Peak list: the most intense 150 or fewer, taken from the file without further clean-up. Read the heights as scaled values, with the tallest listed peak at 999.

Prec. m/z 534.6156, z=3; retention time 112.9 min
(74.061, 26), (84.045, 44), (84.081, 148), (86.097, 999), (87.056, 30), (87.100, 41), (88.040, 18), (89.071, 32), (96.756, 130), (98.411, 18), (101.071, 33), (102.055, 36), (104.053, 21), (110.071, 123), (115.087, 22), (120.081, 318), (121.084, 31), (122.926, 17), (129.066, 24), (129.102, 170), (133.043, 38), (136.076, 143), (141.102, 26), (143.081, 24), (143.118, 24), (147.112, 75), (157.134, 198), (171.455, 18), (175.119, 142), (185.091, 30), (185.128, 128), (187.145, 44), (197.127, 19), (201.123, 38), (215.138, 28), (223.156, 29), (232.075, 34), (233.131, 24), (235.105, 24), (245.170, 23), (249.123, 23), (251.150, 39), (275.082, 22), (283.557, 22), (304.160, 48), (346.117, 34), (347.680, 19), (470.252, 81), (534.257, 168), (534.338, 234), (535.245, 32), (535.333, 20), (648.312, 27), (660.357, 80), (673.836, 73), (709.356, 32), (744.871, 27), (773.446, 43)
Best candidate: IAAC[+57.0215]NAEVIKVEER, probability 0.99
PTMs: carbamidomethylation on C4
Chemical formula: C67H116N20O23S
Error: +0.4 ppm
Explained intensity: 50%
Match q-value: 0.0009
Neutral mass: 1600.825 Da
Fragment assignments: [(175.119, "y1"), (304.160, "y2"), (660.357, "y5"), (773.446, "y6"), (673.836, "y11^2+"), (709.356, "y12^2+"), (744.871, "y13^2+"), (185.128, "b2"), (157.134, "a2"), (115.087, "int AA-CO"), (143.081, "int AA"), (232.075, "int AC[+57.0215]"), (346.117, "int AC[+57.0215]N"), (84.045, "Imm-E-H2O"), (84.081, "Imm-K-NH3"), (86.097, "Imm-L/I"), (87.056, "Imm-N"), (102.055, "Imm-E"), (133.043, "Imm-C(cam)"), (87.100, "Imm-L/I iso1")]

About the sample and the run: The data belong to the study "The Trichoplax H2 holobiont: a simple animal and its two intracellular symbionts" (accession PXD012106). This one is from Trichoplax sp. H2. Sample conditions: material: whole animals. Proteolytic enzyme: trypsin. The peptide ions were fragmented by HCD; the mass spectrometer was Q Exactive.